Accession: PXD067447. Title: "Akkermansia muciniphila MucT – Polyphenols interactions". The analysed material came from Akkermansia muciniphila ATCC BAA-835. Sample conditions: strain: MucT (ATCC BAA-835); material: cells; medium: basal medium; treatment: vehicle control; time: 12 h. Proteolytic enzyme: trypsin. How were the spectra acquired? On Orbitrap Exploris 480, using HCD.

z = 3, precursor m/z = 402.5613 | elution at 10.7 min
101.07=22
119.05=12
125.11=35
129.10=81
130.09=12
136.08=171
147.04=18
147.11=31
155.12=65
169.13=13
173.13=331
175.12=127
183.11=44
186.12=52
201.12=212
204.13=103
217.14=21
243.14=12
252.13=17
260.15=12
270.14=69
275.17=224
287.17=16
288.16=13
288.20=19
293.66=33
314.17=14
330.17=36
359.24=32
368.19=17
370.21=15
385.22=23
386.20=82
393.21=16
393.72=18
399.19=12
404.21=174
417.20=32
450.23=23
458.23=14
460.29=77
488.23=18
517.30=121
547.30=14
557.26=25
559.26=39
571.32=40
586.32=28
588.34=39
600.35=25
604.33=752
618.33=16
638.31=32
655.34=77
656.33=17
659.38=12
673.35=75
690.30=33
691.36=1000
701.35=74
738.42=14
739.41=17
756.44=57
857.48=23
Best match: YGKTPAQTALR
Certainty: fairly high, 90%
Chemical formula: C53H88N16O16
Precursor error: +4.7 ppm
Explained intensity: 14%
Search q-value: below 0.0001
From protein: 2,5-didehydrogluconate reductase (Amuc_1800, B2UN07)
Protein's organism: Akkermansia muciniphila
Observed mass: 1204.662 Da
Residues the ladder does not order: Y1-K3
Annotated peaks: immonium Q at 101.07; immonium Y at 136.08; y1 at 175.12; y2 at 288.20; y3 at 359.24; y7-NH3^2 at 370.21; b4 at 450.23; y4 at 460.29; y5-NH3 at 571.32; y5 at 588.34; b6 at 618.33; y6 at 659.38; y7-H2O at 738.42; y7-NH3 at 739.41; y7 at 756.44; y8 at 857.48